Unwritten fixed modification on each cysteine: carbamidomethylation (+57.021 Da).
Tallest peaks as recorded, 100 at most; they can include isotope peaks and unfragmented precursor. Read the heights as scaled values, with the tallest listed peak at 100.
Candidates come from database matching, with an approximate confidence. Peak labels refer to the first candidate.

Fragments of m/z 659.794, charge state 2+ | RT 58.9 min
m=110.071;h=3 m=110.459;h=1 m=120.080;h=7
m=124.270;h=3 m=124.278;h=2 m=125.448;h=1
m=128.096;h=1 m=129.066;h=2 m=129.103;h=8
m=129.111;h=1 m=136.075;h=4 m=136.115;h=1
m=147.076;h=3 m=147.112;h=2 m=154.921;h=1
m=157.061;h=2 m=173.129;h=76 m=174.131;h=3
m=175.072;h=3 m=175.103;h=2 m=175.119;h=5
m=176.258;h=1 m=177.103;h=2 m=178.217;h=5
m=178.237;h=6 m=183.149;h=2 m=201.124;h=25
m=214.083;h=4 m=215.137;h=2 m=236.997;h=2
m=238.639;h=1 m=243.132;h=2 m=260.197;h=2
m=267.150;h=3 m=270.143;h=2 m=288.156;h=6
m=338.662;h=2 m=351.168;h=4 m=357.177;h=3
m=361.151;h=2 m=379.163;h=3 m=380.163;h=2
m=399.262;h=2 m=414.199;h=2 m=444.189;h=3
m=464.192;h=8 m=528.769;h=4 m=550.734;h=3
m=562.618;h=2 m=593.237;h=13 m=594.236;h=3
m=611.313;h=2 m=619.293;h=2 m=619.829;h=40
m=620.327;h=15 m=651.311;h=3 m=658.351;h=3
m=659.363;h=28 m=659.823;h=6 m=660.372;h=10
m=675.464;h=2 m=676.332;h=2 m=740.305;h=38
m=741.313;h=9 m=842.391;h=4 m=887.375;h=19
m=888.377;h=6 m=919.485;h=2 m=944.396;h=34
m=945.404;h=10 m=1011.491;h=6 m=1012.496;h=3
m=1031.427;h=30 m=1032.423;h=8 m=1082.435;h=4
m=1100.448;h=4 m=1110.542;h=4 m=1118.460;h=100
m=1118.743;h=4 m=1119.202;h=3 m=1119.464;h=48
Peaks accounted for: 175.119 (y1 +R); 464.192 (y3 +CE); 593.237 (y4 +E); 740.305 (y5 +F); 887.375 (y6 +F); 444.189 (y6++); 944.396 (y7 +G); 1031.427 (y8 +S); 1118.460 (y9 +S); 201.124 (b2 +SI); 288.156 (b3 +S); 1100.448 (y9-H2O); 550.734 (y9-H2O++); 270.143 (b3-H2O); 357.177 (b4-H2O); 414.199 (b5-H2O); 173.129 (a2); 147.076 (internal SS-CO); 157.061 (internal SS-H2O); 175.072 (internal SS); 379.163 (internal SSGF); 120.080 (Imm-F); 174.131 (a2 13C); 594.236 (y4 13C); 741.313 (y5 13C); 888.377 (y6 13C); 945.404 (y7 13C); 1032.423 (y8 13C); 1119.464 (y9 13C)
Best match: SISSGFFECER
Probability: 99%
Lower-ranked matches: none
Theoretical neutral mass: 1317.5660 Da
Backbone bonds with an ion: 8 of 10
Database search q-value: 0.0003
Observed mass: 1317.573 Da

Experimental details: Proteolytic enzyme: trypsin. MS2 spectra: HCD, acquired on Orbitrap Fusion Lumos.